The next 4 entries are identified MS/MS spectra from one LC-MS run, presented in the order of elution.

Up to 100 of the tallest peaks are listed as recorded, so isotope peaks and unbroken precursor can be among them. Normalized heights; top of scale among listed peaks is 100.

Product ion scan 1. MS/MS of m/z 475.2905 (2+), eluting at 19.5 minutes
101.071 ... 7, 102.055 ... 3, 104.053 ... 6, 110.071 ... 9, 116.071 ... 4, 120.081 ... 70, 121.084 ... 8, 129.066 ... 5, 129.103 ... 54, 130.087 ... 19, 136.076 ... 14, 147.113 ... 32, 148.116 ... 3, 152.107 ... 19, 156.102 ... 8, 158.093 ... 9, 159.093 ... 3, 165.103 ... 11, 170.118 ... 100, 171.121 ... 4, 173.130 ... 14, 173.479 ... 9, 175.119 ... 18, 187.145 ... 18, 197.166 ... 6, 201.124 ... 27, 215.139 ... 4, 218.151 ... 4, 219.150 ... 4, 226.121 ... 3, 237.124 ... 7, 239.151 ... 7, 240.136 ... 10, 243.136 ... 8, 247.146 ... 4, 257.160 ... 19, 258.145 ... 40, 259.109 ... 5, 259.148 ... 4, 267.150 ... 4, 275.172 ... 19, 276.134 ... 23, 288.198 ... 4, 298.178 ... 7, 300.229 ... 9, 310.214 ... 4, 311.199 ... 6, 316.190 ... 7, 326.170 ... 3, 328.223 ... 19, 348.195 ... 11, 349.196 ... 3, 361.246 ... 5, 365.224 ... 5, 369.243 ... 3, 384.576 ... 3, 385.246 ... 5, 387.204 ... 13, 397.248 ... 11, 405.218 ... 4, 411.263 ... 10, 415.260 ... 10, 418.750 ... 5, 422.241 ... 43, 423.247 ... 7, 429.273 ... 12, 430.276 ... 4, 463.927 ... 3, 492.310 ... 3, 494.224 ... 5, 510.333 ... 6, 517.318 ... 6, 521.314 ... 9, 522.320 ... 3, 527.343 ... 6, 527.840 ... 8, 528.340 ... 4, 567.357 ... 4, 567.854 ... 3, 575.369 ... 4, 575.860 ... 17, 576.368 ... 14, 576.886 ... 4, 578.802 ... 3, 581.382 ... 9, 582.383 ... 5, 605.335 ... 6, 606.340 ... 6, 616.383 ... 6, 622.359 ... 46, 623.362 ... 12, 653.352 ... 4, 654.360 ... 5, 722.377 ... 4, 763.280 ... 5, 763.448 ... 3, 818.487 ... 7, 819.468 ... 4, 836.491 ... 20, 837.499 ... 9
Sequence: LK(+86.04)TVFQK, 90%
Order taken from the database: none
Fragment matches:
101.071	immonium Q
120.081	immonium F
121.084	immonium F+i
129.103	y1-H2O
130.087	y1-NH3
147.113	y1
148.116	y1+i
257.160	y2-H2O
258.145	y2-NH3
259.148	y2-NH3+i
275.172	y2
300.229	a2
310.214	b2-H2O
311.199	b2-NH3
328.223	b2
348.195	int(TVF)
349.196	int(TVF)+i
397.248	int(K(+86.04)TV-H2O)
405.218	y3-NH3
411.263	b3-H2O
415.260	int(K(+86.04)TV)
418.750	y6(2+)
422.241	y3
423.247	y3+i
429.273	b3
430.276	b3+i
510.333	b4-H2O
521.314	y4
522.320	y4+i
605.335	y5-NH3
622.359	y5
623.362	y5+i
818.487	y6-H2O
819.468	y6-NH3
836.491	y6
837.499	y6+i

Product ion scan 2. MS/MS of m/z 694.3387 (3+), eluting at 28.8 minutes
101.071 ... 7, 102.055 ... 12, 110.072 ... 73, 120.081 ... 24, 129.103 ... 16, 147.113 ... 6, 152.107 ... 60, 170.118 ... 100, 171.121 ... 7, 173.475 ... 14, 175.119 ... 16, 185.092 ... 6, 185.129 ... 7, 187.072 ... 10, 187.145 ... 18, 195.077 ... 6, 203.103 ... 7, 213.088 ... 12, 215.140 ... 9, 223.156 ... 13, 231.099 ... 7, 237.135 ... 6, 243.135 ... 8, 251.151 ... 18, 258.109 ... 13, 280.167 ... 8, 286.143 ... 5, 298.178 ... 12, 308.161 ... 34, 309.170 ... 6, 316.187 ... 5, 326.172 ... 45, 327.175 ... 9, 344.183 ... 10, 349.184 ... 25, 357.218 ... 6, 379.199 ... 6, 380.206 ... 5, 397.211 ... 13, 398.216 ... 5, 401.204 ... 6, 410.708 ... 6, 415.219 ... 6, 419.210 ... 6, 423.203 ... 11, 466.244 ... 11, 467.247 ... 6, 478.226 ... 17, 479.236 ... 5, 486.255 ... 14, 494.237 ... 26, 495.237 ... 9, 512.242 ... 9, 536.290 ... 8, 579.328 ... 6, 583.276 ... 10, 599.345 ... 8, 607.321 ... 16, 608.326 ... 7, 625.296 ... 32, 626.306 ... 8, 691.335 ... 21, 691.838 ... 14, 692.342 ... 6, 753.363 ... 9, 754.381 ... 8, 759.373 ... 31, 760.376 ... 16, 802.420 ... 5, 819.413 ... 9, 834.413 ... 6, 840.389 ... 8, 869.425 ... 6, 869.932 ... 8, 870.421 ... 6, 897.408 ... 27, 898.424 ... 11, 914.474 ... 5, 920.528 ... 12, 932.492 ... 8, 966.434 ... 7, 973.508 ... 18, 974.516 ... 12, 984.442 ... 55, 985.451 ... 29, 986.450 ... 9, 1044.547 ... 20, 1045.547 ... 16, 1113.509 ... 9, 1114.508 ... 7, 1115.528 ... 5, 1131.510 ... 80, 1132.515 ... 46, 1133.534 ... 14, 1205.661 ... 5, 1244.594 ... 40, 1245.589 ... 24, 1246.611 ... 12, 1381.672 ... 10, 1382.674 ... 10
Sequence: EK(+86.04)ADAVHLFSGSQFESSR, 90%
Order taken from the database: E1-K2, D4-V6
Fragment matches:
101.071	immonium Q
102.055	a1
110.072	immonium H
120.081	immonium F
175.119	y1
187.072	int(AD)
223.156	int(HL-CO)
237.135	int(VH)
251.151	int(HL)
258.109	int(ADA)
286.143	int(DAV)
316.187	a2
326.172	b2-H2O
327.175	b2-H2O+i
344.183	b2
349.184	y3
397.211	b3-H2O
398.216	int(HLF)
401.204	int(K(+86.04)AD)
415.219	b3
419.210	b7(2+)
423.203	int(DAVH)
478.226	y4
512.242	b4-H2O
583.276	b5-H2O
625.296	y5
691.335	y12(2+)
691.838	y12(2+)+i
692.342	y12(2+)+2i
753.363	y6
840.389	y7
869.425	y16(2+)
869.932	y16(2+)+i
897.408	y8
932.492	b8-H2O
966.434	y9-H2O
984.442	y9
985.451	y9+i
986.450	y9+2i
1113.509	y10-H2O
1114.508	y10-H2O+i
1131.510	y10
1132.515	y10+i
1244.594	y11
1245.589	y11+i

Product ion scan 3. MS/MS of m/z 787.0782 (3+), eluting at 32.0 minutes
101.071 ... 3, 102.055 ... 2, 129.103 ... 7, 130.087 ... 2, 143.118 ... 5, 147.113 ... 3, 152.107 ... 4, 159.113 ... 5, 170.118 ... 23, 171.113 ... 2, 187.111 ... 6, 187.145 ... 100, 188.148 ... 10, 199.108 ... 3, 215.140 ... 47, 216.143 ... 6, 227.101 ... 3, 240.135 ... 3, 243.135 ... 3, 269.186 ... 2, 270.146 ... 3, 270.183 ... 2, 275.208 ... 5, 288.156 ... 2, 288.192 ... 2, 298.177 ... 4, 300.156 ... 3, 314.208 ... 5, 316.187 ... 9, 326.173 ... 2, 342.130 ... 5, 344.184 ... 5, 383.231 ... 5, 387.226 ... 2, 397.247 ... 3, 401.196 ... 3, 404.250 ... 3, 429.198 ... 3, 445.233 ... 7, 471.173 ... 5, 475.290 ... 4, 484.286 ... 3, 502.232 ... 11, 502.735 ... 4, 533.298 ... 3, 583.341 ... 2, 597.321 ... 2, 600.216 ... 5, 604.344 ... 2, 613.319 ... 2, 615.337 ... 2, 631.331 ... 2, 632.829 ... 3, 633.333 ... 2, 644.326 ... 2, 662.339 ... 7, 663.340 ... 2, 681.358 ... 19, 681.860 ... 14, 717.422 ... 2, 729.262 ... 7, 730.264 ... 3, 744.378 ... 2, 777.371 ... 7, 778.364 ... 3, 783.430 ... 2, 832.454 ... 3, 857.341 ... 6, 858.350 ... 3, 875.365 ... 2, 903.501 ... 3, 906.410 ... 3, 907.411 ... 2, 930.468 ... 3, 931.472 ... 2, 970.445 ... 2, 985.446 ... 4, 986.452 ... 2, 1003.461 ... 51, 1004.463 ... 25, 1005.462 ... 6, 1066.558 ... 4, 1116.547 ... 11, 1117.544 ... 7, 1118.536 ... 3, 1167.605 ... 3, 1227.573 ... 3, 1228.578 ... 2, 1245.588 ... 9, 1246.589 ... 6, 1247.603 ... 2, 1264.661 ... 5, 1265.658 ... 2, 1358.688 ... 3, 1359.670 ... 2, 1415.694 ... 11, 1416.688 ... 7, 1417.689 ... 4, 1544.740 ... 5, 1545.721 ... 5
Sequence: TLVSVTK(+86.04)EGLELPEDEEEKK, 90%
Order taken from the database: T1-L2, S4-V5, T6-K7
Fragment matches:
102.055	immonium E
129.103	y1-H2O
130.087	y1-NH3
143.118	int(GL-CO)
147.113	y1
171.113	int(GL)
187.145	a2
188.148	a2+i
199.108	int(PE-CO)
215.140	b2
216.143	b2+i
227.101	int(PE)
243.135	int(LE)
270.146	int(SVT-H2O)
275.208	y2
288.156	int(SVT)
288.192	int(TK(+86.04)-CO)
298.177	int(TK(+86.04)-H2O)
300.156	int(EGL)
314.208	b3
316.187	int(TK(+86.04))
326.173	int(K(+86.04)E-H2O)
342.130	int(PED)
344.184	int(K(+86.04)E)
383.231	b4-H2O
387.226	y3-NH3
404.250	y3
429.198	int(EGLE)
445.233	int(TK(+86.04)E)
471.173	int(PEDE)
502.232	y8(2+)
502.735	y8(2+)+i
533.298	y4
583.341	b6-H2O
600.216	int(PEDEE)
644.326	y5-H2O
662.339	y5
663.340	y5+i
729.262	int(PEDEEE)
730.264	int(PEDEEE)+i
777.371	y6
783.430	b14-NH3(2+)
906.410	y7
907.411	y7+i
930.468	y15(2+)
985.446	y8-H2O
986.452	y8-H2O+i
1003.461	y8
1004.463	y8+i
1005.462	y8+2i
1116.547	y9
1117.544	y9+i
1227.573	y10-H2O
1228.578	y10-H2O+i
1245.588	y10
1246.589	y10+i
1247.603	y10+2i
1358.688	y11
1415.694	y12
1416.688	y12+i
1417.689	y12+2i
1544.740	y13

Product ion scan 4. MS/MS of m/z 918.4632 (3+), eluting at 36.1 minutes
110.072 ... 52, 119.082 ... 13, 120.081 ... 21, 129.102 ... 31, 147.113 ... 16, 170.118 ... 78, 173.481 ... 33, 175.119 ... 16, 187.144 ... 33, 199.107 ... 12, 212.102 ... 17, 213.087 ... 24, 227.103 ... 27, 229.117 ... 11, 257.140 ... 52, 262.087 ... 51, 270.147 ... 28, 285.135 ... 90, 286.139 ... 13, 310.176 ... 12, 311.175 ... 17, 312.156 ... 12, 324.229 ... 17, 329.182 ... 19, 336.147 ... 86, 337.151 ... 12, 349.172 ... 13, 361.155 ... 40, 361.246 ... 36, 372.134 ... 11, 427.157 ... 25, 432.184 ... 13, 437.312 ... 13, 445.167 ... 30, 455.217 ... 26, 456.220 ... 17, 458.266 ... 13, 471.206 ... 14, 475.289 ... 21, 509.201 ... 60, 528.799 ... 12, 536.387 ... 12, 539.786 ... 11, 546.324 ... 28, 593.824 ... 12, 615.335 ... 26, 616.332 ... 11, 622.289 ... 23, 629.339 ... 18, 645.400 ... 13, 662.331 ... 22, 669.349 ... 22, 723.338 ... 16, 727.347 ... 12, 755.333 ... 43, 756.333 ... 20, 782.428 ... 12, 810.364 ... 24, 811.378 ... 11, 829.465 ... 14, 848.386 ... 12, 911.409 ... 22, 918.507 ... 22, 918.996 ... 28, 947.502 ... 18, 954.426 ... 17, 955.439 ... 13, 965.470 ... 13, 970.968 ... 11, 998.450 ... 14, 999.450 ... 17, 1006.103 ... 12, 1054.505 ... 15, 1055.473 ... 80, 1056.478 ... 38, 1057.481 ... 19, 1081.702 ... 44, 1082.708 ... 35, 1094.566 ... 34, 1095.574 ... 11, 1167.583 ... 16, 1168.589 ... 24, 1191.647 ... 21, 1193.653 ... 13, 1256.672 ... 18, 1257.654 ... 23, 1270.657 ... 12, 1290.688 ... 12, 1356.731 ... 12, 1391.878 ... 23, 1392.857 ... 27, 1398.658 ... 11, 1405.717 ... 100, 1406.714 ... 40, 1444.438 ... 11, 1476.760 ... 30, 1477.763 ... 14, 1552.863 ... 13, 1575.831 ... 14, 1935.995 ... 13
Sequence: K(+86.04)NC(+57.02)LVKNLEAVETLGSTSTIC(+57.02)SDK, 85% / KNC(+57.02)LVK(+86.04)NLEAVETLGSTSTIC(+57.02)SDK, 5%
The peaks do not settle the modification site.
Order taken from the database: K1-N2, C3-K6, N7-L8, E9-A10, E12-L14, S22-D23
Fragment matches (best match):
129.102	y1-H2O
147.113	y1
187.144	a1
311.175	b2-H2O
312.156	b2-NH3
329.182	b2
349.172	y3
361.155	int(IC(+57.02)S)
471.206	b3-H2O
509.201	y4
528.799	b8(2+)
622.289	y5
723.338	y6
810.364	y7
829.465	b6
911.409	y8
998.450	y9
999.450	y9+i
1055.473	y10
1056.478	y10+i
1057.481	y10+2i
1168.589	b9-NH3
1256.672	b10
1398.658	y13

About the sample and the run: Source species: Mus musculus. The study examines how lactate accumulating during the ischemia stage of ischemic stroke affects brain injury through protein lysine lactylation. Label-free proteome and lactylproteome profiling compared mouse ischemic cortex from sham mice, mice after 6 h ischemia, and mice after 1.5 h ischemia plus 24 h reperfusion, with three replicates per group. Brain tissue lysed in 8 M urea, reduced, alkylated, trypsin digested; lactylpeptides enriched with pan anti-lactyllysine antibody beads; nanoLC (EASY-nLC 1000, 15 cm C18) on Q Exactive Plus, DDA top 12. The protein sample was treated with trypsin for digestion. Measured on Q Exactive Plus (HCD).